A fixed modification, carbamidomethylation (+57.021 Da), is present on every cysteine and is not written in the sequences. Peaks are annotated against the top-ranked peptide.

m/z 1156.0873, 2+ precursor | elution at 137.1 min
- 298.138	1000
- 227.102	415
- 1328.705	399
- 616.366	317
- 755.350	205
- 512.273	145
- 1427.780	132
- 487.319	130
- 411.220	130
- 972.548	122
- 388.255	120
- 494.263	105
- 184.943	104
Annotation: y3 +LQK at 388.255, y4 +V at 487.319, y5 +E at 616.366, y8 +EQV at 972.548, y12 at 1328.705, y13 +V at 1427.780, b2 +[+26.0157]-EA at 227.102, b3 +A at 298.138, b4 +L at 411.220, b5 +T at 512.273, b7 +NE at 755.350, b5-H2O at 494.263
Assignment: [+26.0157]-EAALTNEEVGADLEQVEVLQK
Estimated probability: 90%
Also possible: -
PTMs: an acetaldehyde adduct on the N-terminus | Precursor mass error: +0.4 ppm | Share of listed intensity explained: 97% | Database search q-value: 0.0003 | Species: Mus musculus

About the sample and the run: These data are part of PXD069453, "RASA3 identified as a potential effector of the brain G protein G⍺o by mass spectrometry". The material is from Mus musculus. Digested with trypsin. The instrument used was Q Exactive Plus.